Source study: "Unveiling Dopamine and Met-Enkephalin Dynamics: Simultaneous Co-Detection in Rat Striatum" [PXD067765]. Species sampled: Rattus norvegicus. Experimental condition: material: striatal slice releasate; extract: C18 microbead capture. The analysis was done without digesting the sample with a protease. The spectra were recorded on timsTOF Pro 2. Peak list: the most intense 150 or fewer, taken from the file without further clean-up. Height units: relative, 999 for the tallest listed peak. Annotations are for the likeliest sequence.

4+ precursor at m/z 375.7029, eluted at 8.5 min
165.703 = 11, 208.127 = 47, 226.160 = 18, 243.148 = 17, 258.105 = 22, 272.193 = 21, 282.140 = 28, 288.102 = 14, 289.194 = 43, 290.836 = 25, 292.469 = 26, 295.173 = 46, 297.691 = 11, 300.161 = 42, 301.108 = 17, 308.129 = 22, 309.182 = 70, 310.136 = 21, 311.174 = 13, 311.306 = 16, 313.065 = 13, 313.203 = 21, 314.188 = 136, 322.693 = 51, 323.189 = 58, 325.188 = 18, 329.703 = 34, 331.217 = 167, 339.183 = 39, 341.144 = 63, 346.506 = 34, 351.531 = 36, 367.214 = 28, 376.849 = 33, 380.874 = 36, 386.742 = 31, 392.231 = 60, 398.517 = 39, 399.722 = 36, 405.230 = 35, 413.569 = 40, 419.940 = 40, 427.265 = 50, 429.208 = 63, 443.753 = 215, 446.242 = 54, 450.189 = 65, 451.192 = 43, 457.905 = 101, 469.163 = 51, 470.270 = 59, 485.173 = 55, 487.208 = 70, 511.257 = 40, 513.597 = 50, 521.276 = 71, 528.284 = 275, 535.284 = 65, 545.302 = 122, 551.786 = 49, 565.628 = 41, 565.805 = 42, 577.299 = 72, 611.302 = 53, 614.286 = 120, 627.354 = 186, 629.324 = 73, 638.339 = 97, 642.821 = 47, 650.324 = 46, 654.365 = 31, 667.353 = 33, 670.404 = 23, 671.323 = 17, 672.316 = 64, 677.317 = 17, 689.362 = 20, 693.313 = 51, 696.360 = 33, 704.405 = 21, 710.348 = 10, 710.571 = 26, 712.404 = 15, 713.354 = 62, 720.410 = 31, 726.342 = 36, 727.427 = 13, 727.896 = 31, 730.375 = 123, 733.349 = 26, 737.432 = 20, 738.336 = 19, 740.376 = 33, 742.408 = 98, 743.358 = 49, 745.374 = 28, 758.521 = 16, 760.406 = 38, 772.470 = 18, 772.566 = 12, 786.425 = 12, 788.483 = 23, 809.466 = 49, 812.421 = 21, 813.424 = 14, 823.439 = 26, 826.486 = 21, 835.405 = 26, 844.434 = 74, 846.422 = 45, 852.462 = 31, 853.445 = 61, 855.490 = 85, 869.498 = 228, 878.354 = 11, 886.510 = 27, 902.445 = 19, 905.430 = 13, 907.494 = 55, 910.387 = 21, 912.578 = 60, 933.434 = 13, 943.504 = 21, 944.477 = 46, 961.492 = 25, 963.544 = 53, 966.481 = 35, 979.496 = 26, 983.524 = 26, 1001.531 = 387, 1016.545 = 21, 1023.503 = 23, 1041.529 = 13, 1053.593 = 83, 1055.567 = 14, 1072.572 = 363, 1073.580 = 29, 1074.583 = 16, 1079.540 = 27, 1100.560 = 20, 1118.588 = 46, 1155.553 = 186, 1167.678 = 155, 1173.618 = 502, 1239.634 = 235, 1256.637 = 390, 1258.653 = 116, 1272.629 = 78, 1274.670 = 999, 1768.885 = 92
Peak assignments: y2 331.217; y3 446.242; y4 545.302; y5(2+) 322.693; y6 772.470; y6(2+) 386.742; y7 886.510; y7(2+) 443.753; y8 1001.531; y9 1072.572; y10 1173.618; y11 1274.670; y12(3+) 457.905; y2-H2O 313.203; y2-NH3 314.188; y3-NH3 429.208; y4-NH3 528.284; y5-NH3 627.354; y7-NH3 869.498; y8-H2O 983.524; y9-NH3 1055.567; y11-H2O 1256.637; y11-NH3(2+) 629.324; b3-H2O 309.182; b7-H2O 710.348; b12-H2O(2+) 654.365; int. ADN 301.108; int. VVDR 470.270; y9 iso1 1073.580; y9 iso2 1074.583
Proposed peptides:
1) KPTTADNKVVDRR (0.90)
Modified residues: none; Formula: C62H110N22O21; Calculated mass: 1498.8216 Da; Mass error: -26.0 ppm; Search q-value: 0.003; Protein: Microtubule-associated protein 6 (Map6, Q63560); Location: 521-533; Residues the ladder does not order: none